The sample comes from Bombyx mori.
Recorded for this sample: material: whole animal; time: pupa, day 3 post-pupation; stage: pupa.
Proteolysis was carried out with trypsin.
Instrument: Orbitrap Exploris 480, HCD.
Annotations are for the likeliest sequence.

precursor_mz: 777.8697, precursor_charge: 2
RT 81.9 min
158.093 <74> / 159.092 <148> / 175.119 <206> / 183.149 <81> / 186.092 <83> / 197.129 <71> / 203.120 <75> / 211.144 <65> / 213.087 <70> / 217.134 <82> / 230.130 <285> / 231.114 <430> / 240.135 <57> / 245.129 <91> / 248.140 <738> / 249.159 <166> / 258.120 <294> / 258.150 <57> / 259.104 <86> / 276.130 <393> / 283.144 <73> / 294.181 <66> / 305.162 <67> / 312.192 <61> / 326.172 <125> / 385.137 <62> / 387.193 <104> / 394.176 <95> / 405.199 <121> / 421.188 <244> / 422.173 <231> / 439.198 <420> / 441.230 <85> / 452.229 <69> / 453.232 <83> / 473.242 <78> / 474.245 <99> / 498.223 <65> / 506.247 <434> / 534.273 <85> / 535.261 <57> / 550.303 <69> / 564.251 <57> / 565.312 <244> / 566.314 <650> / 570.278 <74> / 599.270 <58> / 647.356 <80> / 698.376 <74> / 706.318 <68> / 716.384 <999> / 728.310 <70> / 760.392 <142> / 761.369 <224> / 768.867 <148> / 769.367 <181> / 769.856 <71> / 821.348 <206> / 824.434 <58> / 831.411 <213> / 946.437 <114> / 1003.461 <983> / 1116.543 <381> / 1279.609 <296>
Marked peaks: 405.199 -> y3 +EEK, 506.247 -> y4 +T, 716.384 -> y6 +PI, 831.411 -> y7 +D, 946.437 -> y8 +D, 1003.461 -> y9 +G, 1116.543 -> y10 +I, 439.198 -> b3 +QFY, 698.376 -> y6-H2O, 421.188 -> b3-H2O, 422.173 -> b3-NH3, 534.273 -> b4-H2O, 535.261 -> b4-NH3, 706.318 -> b6-H2O, 821.348 -> b7-H2O, 248.140 -> a2, 768.867 -> precursor-H2O^2, 183.149 -> internal PI-CO, 211.144 -> internal PI, 213.087 -> internal DP, 294.181 -> internal PIT-H2O, 312.192 -> internal PIT, 326.172 -> internal DPI, 385.137 -> internal GDDP, 570.278 -> internal PITEE, 769.367 -> precursor-H2O^2 13C
Peptide: QFYIGDDPITEEK
Confidence in the match: 0.99
Lower-ranked matches: n/a
PTMs: none; Explained intensity: 54%; Cleavages seen: 7 of 12; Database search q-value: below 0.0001; From protein: Carboxylic ester hydrolase (100144572, B1Q137); Position in protein: 368-380; Organism: Bombyx mori; Precursor neutral mass: 1553.725 Da; Residues whose order the peaks leave open: Q1-Y3, P8-I9, E11-K13